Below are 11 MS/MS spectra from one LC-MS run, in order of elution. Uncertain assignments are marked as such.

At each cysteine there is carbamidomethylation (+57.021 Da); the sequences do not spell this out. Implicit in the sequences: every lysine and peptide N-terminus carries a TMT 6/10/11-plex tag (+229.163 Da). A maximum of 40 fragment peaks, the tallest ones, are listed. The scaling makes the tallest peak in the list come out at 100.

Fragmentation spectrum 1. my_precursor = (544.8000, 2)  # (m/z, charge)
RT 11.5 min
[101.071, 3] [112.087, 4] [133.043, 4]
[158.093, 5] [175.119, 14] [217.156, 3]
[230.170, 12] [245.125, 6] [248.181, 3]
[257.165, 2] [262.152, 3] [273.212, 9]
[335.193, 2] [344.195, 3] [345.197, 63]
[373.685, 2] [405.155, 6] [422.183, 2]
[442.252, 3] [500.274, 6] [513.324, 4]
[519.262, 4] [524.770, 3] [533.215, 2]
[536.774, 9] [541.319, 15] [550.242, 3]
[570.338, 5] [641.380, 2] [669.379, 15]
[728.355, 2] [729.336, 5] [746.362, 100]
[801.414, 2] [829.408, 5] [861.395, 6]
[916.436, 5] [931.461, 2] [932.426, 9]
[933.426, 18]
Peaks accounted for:
y1	175.119
y4	513.324
y4^2	257.165
y5	570.338
b3	519.262
y1-17	158.093
imm. Q	101.071
imm. R-17	112.087
intact tag	230.170
Peptide candidates:
- SSDGPIQR	toss-up, 45%
Looks chimeric with: DPVQCSR [z=2] - y2 262.152, y3 422.183, b2 442.252, b3 541.319, y4 550.242, b4 669.379, y6 746.362, b5 829.408, b6 916.436

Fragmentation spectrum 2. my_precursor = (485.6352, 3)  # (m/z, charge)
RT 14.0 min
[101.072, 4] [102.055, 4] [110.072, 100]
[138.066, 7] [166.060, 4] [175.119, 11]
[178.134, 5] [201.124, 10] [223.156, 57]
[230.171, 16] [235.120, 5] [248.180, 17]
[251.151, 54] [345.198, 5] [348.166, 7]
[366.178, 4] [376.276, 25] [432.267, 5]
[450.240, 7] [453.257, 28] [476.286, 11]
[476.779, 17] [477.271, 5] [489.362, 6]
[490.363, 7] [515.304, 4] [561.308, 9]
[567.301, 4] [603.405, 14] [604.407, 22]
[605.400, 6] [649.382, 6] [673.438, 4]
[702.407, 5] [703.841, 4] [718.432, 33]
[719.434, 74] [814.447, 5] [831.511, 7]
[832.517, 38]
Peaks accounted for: no assignments
Peptide candidates: no reliable match

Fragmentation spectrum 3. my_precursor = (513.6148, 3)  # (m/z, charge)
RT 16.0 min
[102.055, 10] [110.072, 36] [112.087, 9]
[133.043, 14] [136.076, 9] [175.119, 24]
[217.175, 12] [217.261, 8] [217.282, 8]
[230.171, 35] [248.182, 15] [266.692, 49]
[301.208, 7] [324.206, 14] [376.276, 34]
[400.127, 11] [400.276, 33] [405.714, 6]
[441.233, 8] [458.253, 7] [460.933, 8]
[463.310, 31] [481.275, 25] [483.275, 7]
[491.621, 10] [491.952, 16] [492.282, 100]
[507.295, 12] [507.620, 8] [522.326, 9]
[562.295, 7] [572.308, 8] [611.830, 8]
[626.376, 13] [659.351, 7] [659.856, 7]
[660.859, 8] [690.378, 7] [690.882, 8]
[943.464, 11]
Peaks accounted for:
y1	175.119
y2^2	266.692
y3^2	324.206
b7-64	943.464
parent-64^3	492.282
imm. E	102.055
imm. R-17	112.087
intact tag	230.171
Peptide candidates:
- M[+15.9949]GLTEDDKR	long shot, 25%

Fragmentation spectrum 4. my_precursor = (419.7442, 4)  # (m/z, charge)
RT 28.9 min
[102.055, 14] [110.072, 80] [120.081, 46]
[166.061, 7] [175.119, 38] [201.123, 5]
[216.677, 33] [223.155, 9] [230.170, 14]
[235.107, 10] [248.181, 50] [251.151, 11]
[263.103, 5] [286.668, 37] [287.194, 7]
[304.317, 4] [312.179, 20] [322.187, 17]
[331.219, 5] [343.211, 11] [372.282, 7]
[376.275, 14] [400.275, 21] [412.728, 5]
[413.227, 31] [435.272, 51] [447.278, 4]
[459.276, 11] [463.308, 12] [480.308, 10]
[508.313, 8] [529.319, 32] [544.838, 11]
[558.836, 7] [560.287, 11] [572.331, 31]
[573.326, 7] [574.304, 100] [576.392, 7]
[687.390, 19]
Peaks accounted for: no assignments
Peptide candidates: not identified

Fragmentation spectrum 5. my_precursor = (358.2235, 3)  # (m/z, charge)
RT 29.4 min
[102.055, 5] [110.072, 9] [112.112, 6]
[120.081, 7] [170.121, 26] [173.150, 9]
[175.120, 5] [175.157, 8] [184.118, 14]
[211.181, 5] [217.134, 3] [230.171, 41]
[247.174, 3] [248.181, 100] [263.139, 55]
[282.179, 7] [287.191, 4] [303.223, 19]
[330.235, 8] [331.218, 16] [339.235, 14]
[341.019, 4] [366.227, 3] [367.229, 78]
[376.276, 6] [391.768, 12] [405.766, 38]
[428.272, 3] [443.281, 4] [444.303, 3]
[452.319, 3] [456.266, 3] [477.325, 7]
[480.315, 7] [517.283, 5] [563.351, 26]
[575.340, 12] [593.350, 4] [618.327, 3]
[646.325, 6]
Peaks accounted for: no assignments
Peptide candidates: unassigned

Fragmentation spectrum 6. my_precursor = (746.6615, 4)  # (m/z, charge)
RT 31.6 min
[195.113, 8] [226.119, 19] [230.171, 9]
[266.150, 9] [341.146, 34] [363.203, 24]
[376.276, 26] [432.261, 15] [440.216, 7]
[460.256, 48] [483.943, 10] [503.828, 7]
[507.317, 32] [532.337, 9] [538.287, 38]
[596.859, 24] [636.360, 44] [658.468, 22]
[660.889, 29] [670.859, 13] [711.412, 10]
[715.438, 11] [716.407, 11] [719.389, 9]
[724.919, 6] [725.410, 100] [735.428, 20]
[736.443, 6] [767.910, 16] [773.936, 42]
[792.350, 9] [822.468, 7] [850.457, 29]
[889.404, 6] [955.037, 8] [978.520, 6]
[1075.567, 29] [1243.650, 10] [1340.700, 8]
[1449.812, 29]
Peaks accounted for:
y1	376.276
y2	507.317
y3	636.360
y4	735.428
y5	850.457
y6	978.520
y7	1075.567
y7^2	538.287
y9	1243.650
y10	1340.700
y10^2	670.859
y11^2	719.389
y12^2	767.910
b2	658.468
b6^2	503.828
b7^2	532.337
b8^2	596.859
b9^2	660.889
b10	1449.812
b10^2	725.410
b11^2	773.936
b12^2	822.468
b15^2	955.037
b10-18^2	716.407
int PP	195.113
int PQ	226.119
int PPA	266.150
int PQD	341.146
int PPPA	363.203
int PQDV	440.216
int PPPPA	460.256
intact tag	230.171
Peptide candidates:
- AKPPPGGEQEPPPPAPQDVEMK	near certain, 99%
Error: +2.5 ppm
Bond coverage: 16 of 21
Order not shown by the fragments: A1-K2, P3-G6, P14-A15

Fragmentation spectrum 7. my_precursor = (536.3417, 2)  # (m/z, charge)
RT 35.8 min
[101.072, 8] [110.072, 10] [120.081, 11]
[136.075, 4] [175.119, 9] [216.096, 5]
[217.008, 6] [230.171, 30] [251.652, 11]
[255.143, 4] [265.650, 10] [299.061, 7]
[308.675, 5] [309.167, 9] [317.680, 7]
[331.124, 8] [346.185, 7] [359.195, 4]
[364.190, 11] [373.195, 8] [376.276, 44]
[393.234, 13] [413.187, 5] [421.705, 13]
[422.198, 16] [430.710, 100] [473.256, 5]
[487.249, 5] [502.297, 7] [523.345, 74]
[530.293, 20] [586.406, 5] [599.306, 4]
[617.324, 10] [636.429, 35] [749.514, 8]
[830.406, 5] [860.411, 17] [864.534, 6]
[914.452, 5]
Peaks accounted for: no assignments
Peptide candidates: unknown
A peptide near this m/z would explain some peaks: YHSQDLLFK [z=3] - y1 376.276, y2 523.345, b2 530.293, b3 617.324, y3 636.429, y4 749.514, b5 860.411, y5 864.534

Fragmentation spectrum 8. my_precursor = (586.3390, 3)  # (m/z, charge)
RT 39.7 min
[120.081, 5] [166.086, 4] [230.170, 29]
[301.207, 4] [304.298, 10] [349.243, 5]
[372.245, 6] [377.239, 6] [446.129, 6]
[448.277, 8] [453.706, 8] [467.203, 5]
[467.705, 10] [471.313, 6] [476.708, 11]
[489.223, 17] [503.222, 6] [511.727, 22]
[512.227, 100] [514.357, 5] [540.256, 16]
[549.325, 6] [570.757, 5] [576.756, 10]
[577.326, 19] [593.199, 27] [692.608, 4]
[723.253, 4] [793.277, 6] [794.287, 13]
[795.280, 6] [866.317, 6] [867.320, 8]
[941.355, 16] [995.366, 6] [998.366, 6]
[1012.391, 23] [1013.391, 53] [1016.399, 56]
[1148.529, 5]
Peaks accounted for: no assignments
Peptide candidates: not identified

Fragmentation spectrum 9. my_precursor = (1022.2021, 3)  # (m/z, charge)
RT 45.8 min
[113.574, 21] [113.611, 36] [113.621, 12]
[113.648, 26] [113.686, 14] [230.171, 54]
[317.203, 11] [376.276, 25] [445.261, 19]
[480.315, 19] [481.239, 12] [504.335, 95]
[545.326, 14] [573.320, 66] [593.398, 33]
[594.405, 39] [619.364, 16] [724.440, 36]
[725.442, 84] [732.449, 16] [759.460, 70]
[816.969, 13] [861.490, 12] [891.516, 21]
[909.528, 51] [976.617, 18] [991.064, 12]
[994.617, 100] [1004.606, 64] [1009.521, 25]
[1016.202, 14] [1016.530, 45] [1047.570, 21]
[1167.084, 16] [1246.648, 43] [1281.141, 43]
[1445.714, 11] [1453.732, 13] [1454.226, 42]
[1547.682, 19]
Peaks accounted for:
y1	376.276
y2	504.335
y3	619.364
y4	732.449
y5	861.490
y6	1047.570
y8^2	759.460
y9^2	816.969
y17^2	1246.648
b1	317.203
b2	445.261
b3	573.320
b12	1547.682
b14^2	1009.521
b16^2	1167.084
b18^2	1281.141
a3	545.326
parent-18^3	1016.202
parent-17^3	1016.530
intact tag	230.171
Peptide candidates:
- SQQPTGSQEMEDLKWELDQK	near certain, 99%
Error: +1.7 ppm
Bond coverage: 11 of 19
Order not shown by the fragments: P4-E11, L13-K14

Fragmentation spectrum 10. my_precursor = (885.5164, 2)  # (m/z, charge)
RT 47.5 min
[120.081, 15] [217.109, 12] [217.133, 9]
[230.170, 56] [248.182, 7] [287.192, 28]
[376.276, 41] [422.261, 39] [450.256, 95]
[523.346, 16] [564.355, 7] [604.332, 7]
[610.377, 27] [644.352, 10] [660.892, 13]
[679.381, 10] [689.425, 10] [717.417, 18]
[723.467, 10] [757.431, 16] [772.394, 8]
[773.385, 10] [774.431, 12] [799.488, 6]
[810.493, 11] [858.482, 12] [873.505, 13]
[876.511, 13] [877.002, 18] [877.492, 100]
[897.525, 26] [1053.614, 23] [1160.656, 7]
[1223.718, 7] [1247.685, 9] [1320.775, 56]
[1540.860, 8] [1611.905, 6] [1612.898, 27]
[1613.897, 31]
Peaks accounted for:
y1	376.276
y2	523.346
y3	610.377
y4	723.467
y5	810.493
y6	897.525
y8	1053.614
y10	1223.718
y11	1320.775
y11^2	660.892
b1	287.192
b2	450.256
b4	604.332
b5	717.417
b6	774.431
b7	873.505
b10	1160.656
b11	1247.685
a2	422.261
parent-18^2	876.511
parent-17^2	877.002
imm. F	120.081
intact tag	230.170
Peptide candidates:
- GYPGLGVSSLSFK	near certain, 99%
Error: +3.0 ppm
Bond coverage: 12 of 12
Order not shown by the fragments: none

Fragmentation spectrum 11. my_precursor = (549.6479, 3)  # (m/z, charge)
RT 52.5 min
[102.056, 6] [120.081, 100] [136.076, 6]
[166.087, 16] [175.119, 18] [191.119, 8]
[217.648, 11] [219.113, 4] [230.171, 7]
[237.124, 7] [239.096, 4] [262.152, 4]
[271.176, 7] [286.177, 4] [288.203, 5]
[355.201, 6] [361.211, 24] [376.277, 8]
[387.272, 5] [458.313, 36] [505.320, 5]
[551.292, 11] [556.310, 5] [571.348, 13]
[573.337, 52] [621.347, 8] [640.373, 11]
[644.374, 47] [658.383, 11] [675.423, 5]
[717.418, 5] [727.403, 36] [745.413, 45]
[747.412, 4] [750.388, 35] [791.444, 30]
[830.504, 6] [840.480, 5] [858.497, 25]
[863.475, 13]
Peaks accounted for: no assignments
Peptide candidates: unassigned

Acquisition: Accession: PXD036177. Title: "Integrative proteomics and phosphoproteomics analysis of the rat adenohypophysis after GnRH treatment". The biological source of the sample is Rattus norvegicus. The protein sample was treated with trypsin for digestion. The peptide ions were fragmented by HCD; the mass spectrometer was Q Exactive HF.